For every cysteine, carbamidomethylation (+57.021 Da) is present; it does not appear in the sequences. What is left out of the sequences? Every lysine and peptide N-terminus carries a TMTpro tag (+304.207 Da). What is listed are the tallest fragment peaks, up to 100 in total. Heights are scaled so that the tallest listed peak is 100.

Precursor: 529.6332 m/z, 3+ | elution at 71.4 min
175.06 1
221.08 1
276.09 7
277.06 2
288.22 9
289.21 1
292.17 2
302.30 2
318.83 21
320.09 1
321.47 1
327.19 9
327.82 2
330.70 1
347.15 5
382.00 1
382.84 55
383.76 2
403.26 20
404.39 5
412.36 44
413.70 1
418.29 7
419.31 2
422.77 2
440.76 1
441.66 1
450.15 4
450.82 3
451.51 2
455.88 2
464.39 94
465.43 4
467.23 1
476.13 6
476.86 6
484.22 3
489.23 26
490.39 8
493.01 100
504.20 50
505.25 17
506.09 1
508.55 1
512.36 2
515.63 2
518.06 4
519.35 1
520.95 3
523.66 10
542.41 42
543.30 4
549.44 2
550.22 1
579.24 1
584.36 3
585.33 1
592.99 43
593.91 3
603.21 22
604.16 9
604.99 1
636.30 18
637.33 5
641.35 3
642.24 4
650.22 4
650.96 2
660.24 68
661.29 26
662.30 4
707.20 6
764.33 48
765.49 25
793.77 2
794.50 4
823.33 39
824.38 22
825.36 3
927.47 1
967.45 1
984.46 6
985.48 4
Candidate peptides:
  IAFQYGVTDLR: almost certain
Modifications: only the fixed ones; Calculated monoisotopic mass: 1585.8789 Da; Precursor mass error: -0.7 ppm; Bond coverage: 9 of 10; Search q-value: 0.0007; Taxon: Homo sapiens; Measured neutral mass: 1585.878 Da; Residues the ladder does not order: L10-R11
Assignments: {"288.22": "y2", "318.83": "b3++", "382.84": "b4++", "403.26": "y3 or y7-H2O++", "412.36": "y7++", "418.29": "b1", "419.31": "b1 isotope", "464.39": "b5++", "476.13": "y8++", "489.23": "b2", "490.39": "b2 isotope", "493.01": "b6++", "504.20": "y4", "505.25": "y4 isotope", "523.66": "precursor-H2O+++", "542.41": "b7++", "592.99": "b8++", "603.21": "y5", "604.16": "y5 isotope", "636.30": "b3", "637.33": "b3 isotope", "641.35": "b9-H2O++", "650.22": "b9++", "660.24": "y6", "661.29": "y6 isotope", "764.33": "b4", "765.49": "b4 isotope", "823.33": "y7", "824.38": "y7 isotope", "984.46": "b6", "985.48": "b6 isotope"}

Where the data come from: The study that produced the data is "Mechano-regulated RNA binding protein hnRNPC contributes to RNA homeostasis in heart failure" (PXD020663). This one is from Homo sapiens. Proteolysis: trypsin. The instrument in this experiment was Orbitrap Fusion Lumos; ions were fragmented by CID. Fragment tolerance: 0.5 m/z.